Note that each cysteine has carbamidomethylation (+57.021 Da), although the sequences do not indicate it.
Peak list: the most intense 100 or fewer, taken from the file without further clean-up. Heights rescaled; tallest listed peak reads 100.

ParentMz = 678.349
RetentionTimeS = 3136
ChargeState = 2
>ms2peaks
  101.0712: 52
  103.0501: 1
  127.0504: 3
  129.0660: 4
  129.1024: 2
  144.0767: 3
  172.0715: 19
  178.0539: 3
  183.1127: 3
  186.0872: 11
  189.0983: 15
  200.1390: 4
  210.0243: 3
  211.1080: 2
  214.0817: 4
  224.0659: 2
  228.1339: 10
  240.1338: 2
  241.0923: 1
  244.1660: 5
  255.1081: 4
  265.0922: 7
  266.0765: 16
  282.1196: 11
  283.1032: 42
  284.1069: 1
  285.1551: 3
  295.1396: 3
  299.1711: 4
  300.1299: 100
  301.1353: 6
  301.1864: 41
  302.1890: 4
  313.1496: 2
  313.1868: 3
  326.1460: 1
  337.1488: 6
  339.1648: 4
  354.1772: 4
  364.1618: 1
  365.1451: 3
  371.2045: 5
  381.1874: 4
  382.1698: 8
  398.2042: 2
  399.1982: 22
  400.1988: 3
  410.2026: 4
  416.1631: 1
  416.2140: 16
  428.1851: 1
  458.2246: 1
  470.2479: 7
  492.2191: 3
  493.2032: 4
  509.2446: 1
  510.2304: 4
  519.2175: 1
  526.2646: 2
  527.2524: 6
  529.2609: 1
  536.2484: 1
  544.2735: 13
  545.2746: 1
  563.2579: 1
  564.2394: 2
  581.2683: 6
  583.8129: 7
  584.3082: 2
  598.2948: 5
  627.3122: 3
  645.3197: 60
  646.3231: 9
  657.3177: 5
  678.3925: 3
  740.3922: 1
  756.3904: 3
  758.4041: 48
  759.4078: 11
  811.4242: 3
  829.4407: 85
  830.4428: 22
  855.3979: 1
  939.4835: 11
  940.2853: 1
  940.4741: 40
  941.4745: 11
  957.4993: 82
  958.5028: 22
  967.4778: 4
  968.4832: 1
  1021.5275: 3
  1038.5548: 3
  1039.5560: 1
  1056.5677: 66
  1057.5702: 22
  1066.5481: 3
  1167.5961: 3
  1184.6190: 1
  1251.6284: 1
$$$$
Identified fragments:
y2 244.1660
y3 301.1864
y4 416.2140
y5 544.2735
y6 645.3197
y7 758.4041
y8 829.4407
y9 957.4993
y10 1056.5677
y11 1184.6190
b2 172.0715
b3 300.1299
b4 399.1982
b5 527.2524
b6 598.2948
y1-H2O 129.1024
y4-H2O 398.2042
y5-H2O 526.2646
y6-H2O 627.3122
y7-H2O 740.3922
y8-H2O 811.4242
y9-H2O 939.4835
y9-H2O 2+ 470.2479
y10-H2O 1038.5548
y11-NH3 1167.5961
y11-H2O 2+ 583.8129
b3-H2O 282.1196
b3-NH3 283.1032
b4-H2O 381.1874
b4-NH3 382.1698
b5-H2O 509.2446
b5-NH3 510.2304
b6-NH3 581.2683
a2 144.0767
a4 371.2045
GQ internal 186.0872
QV-CO internal 200.1390
QV internal 228.1339
GQV internal 285.1551
VQA internal 299.1711
QAI internal 313.1868
ITQD internal 458.2246
imm Q 101.0712
b3-NH3 M+1 284.1069
b3 M+1 301.1353
y3 M+1 302.1890
b4 M+1 400.1988
y5 M+1 545.2746
y6 M+1 646.3231
y7 M+1 759.4078
y8 M+1 830.4428
y9 M+1 958.5028
y10-H2O M+1 1039.5560
y10 M+1 1057.5702
Shortlist:
1. NGQVQAITQDGPK (99%)
Modified residues: none; Calculated mass: 1354.6841 Da; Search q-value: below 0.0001; Organism: Pseudomonas aeruginosa; Order not shown by the fragments: N1-G2, P12-K13

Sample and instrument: Sample origin: Pseudomonas aeruginosa PAO1. Proteins were proteolysed with trypsin. Spectra were acquired on Q Exactive.